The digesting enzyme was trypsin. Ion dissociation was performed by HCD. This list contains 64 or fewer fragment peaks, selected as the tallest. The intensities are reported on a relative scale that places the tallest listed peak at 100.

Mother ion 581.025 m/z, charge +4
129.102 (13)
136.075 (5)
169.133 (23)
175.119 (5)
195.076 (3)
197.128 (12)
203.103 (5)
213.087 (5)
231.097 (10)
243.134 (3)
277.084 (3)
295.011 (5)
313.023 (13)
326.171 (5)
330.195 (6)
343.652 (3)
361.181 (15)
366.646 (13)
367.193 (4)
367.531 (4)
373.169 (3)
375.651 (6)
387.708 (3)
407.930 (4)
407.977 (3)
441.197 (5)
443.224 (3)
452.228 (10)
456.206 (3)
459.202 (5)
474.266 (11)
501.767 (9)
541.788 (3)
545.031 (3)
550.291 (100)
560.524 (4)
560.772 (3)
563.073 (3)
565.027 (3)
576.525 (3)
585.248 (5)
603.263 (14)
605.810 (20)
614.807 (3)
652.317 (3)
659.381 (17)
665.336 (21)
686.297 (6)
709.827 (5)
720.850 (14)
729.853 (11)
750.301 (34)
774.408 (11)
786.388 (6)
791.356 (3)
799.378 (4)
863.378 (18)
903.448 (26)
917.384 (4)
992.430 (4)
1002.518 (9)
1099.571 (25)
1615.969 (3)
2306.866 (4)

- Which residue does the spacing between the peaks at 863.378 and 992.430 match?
  The residue matching the gap of 129.052 is glutamate (E), residue mass 129.043.

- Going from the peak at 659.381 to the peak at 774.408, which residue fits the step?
  They sit 115.027 apart, and that matches aspartate (D) (residue mass 115.027).

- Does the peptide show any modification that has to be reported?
  Yes, it is modified: oxidation on M6.

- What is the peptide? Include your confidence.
  KEDTEM[+15.9949]LETEPVEDGKLGER
Confidence: very strong, 99%

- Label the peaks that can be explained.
  550.291 y_10++, 750.301 b_6, 903.448 y_8, 1099.571 y_10, 169.133 internal-PV-CO, 665.336 y_12++, 605.810 y_11-H2O++, 863.378 b_7, 659.381 y_6, 361.181 y_3, 603.263 b_5, 720.850 y_13-H2O++, 366.646 b_6-H2O++, 197.128 internal-PV, 474.266 y_4, 729.853 y_13++, 774.408 y_7, 452.228 y_8++, 231.097 internal-TE, 1002.518 y_9, 501.767 y_9++, 375.651 b_6++, 330.195 y_6++, 786.388 y_14++, 686.297 b_6-CH4SO, 203.103 internal-TE-CO, 213.087 internal-TE-H2O, 441.197 internal-PVED, 175.119 y_1, 326.171 internal-EPV, 585.248 b_5-H2O, 709.827 b_12++, 992.430 b_8, 799.378 b_7-CH4SO, 367.531 y_10+++ isotope, 367.193 y_10+++, 387.708 y_7++, 243.134 internal-LE, 373.169 b_3, 565.027 precursor-CH4SO++++, 576.525 precursor-H2O++++, 456.206 b_4-H2O, 614.807 y_11++, 443.224 y_8-H2O++, 277.084 internal-EM[+15.9949]

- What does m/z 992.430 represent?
  The identity of the m/z 992.430 peak is b_8: the first 8 residues (KEDTEMLE), charge 1+.